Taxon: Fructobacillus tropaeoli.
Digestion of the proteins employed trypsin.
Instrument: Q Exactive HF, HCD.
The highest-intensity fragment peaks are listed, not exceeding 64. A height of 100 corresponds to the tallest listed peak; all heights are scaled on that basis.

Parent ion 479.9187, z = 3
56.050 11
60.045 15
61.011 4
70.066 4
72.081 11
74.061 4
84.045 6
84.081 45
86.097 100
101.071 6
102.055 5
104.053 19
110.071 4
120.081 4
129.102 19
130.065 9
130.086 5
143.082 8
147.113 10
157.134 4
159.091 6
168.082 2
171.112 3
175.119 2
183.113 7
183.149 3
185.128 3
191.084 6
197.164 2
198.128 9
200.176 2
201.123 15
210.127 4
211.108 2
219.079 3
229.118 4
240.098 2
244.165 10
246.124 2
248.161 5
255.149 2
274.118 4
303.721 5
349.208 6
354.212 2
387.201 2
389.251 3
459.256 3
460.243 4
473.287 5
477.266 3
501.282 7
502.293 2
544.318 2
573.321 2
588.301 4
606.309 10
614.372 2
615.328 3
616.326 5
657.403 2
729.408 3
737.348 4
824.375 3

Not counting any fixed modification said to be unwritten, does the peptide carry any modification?
No, there is none to report.

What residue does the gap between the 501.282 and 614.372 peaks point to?
That is a gap of 113.090, so it matches leucine or isoleucine (L/I) (residue mass 113.084).

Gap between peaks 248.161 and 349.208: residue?
A gap of 101.047 fits threonine (T), residue mass 101.048.

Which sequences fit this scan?
KVSWLSMEQTTK (secure, 99%)

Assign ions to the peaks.
60.045 → imm S
72.081 → imm V
74.061 → y1(2+)
84.045 → imm E-18
84.081 → imm K-17
86.097 → imm L/I
101.071 → imm Q
102.055 → imm E
104.053 → imm M
129.102 → y1-18
130.086 → y1-17
147.113 → y1
159.091 → imm W
183.113 → int. LS-18
191.084 → int. SM-28
200.176 → a2
201.123 → int. LS
219.079 → int. SM
246.124 → int. SW-28
248.161 → y2
274.118 → int. SW
349.208 → y3
387.201 → int. SWL
459.256 → y4-18
460.243 → y4-17
473.287 → a4
477.266 → y4
501.282 → b4
588.301 → y5-18
606.309 → y5
614.372 → b5
737.348 → y6
824.375 → y7